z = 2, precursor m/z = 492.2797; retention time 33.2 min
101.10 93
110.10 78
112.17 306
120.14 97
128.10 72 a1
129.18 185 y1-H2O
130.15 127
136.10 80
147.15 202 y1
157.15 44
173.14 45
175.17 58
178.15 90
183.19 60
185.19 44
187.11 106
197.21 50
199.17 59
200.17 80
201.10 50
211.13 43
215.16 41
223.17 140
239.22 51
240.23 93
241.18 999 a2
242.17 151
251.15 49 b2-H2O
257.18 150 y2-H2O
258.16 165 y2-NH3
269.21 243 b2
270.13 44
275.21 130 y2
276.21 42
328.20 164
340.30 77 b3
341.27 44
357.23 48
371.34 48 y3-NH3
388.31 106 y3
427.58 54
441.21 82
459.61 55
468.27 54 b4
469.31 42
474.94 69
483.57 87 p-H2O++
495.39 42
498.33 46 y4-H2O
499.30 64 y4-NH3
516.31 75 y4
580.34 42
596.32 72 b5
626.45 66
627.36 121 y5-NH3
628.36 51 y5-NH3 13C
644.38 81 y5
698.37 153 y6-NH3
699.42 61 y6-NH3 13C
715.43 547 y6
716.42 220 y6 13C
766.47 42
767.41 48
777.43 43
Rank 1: [Delta:H(2)C(2)]-ELAQQIQK
Confidence: 90%
Lower-ranked matches: none close
Modifications: an acetaldehyde adduct on the N-terminus | Calculated monoisotopic mass: 982.5447 Da | Precursor mass error: +0.1 ppm | Matched intensity: 58% | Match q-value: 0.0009 | Measured neutral mass: 982.545 Da

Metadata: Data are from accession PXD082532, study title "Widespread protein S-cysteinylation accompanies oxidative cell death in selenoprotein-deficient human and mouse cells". Species listed for the study: Homo sapiens and Mus musculus. Proteins were cut into peptides with trypsin. The mass spectrometer used was Orbitrap Fusion Lumos, with HCD as the fragmentation method. The fragment scans are low resolution (about ±0.5 m/z).